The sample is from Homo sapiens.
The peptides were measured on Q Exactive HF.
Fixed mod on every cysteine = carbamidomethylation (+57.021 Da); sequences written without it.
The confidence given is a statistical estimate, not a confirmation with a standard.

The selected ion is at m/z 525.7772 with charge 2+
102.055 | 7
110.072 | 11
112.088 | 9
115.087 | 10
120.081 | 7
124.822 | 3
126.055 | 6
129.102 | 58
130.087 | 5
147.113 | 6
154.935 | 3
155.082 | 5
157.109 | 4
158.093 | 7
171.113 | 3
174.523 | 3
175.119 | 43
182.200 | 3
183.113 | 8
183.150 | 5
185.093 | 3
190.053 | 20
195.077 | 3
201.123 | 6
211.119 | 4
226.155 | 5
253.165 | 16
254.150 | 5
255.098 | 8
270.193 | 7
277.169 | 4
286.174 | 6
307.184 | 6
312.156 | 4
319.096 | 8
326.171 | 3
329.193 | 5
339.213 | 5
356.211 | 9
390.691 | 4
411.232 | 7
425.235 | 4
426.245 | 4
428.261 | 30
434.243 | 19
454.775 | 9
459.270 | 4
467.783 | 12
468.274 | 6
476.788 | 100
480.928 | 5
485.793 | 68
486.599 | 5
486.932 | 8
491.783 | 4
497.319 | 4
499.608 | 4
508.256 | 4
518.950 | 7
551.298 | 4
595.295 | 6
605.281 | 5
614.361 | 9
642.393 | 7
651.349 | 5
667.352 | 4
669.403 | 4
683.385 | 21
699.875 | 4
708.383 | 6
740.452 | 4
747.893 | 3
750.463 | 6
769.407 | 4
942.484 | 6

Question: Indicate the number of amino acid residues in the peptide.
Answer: 9 residues.

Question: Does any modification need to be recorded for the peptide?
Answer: Yes, the peptide bears phosphorylation on S3.

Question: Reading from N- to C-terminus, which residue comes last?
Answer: It is arginine (R).

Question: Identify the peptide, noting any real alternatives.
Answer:
  LRS(+79.97)SVPGVR, probability 85%

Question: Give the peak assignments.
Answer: 112.088 immonium R-NH3; 157.109 y1-H2O; 158.093 y1-NH3; 175.119 y1; 253.165 b2-NH3; 254.150 internal VPG; 270.193 b2; 339.213 b3-H3PO4; 411.232 y4-NH3; 426.245 b4-H3PO4; 428.261 y4; 476.788 precursor-H3PO4++; 605.281 b5-H2O; 614.361 y6; 683.385 y7-H3PO4

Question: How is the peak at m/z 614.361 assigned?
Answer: The peak at m/z 614.361 is assigned to y6, which represents the last 6 residues (SVPGVR), charge 1+.